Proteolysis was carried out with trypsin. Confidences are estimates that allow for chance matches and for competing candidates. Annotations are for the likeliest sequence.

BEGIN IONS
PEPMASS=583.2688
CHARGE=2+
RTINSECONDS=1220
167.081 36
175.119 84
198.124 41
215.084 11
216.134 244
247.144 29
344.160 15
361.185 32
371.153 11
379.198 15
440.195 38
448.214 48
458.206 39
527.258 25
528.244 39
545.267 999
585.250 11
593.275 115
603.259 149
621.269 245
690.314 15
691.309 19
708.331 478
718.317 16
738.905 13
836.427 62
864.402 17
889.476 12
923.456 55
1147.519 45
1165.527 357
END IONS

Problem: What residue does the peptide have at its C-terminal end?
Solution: Arginine [R].

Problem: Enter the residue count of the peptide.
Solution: 10 residues long.

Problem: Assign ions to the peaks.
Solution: 175.119 [y1 +R], 361.185 [y3 +GE], 448.214 [y4 +S], 545.267 [y5 +P], 708.331 [y6 +Y], 836.427 [y7 +K], 923.456 [y8 +S], 458.206 [b4], 621.269 [b5 +Y], 718.317 [b6 +P], 344.160 [y3-NH3], 527.258 [y5-H2O], 528.244 [y5-NH3], 690.314 [y6-H2O], 691.309 [y6-NH3], 440.195 [b4-H2O], 603.259 [b5-H2O], 215.084 [a2], 593.275 [a5], 1165.527 [precursor], 198.124 [internal SK-H2O], 216.134 [internal SK], 371.153 [internal PSGE], 379.198 [internal SKY]

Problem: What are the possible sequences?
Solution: (pyro)-QMSKYPSGER
Conf.: 99%